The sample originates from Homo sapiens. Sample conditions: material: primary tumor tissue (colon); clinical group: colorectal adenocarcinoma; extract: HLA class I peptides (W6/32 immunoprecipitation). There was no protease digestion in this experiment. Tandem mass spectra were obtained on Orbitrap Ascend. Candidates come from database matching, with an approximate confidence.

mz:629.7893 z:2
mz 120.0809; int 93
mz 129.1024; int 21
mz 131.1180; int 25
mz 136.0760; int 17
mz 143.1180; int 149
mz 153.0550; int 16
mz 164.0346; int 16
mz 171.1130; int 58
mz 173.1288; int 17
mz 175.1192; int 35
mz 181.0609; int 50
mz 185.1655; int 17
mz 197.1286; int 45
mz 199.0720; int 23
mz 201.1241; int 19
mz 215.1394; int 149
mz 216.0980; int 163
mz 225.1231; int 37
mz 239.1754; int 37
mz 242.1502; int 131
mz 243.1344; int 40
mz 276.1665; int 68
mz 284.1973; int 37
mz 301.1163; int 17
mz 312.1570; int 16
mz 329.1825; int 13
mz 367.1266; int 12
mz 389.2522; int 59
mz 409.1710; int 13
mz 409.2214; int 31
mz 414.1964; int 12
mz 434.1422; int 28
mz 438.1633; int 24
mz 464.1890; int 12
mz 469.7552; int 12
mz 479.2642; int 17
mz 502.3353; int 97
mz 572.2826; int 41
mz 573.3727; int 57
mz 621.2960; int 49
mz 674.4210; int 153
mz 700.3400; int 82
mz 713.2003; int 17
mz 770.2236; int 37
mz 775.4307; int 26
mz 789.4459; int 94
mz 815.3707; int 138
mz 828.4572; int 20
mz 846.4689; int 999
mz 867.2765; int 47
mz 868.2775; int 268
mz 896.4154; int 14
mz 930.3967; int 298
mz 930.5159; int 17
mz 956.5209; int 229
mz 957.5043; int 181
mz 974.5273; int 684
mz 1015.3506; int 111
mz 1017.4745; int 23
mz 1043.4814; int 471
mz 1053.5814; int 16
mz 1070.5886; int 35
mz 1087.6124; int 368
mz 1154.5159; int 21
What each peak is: [(120.0809, "imm(F)"), (136.0760, "imm(Y)"), (199.0720, "b2-NH3+"), (216.0980, "b2+"), (312.1570, "b3-NH3+"), (329.1825, "b3+"), (409.2214, "y3+"), (572.2826, "y4+"), (700.3400, "y5+"), (815.3707, "y6+"), (930.3967, "y7+"), (1043.4814, "y8+"), (1154.5159, "y9-NH3+")]
ID: SQLDDQYSRF (0.99)
Modifications: none; Chemical formula: C54H79N15O20; Calculated monoisotopic mass: 1257.5626 Da; Precursor error: +1.2 ppm; Explained intensity: 23%; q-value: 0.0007; From protein: Signal transducer and activator of transcription 1-alpha/beta (STAT1, P42224); Residues: 62-71; Protein's organism: Homo sapiens; Precursor neutral mass: 1257.564 Da; Order not shown by the fragments: S1-Q2, S8-F10
Apparently also in the isolation window: AVIQGDTALITR, 2+, precursor 629.36. Ions: b2+ 171.1130, y1+ 175.1192, y2+ 276.1665, b3+ 284.1973, y3+ 389.2522, y4+ 502.3353, y5+ 573.3727, y6+ 674.4210, y7+ 789.4459, y8+ 846.4689, y9+ 974.5273, y10+ 1087.6124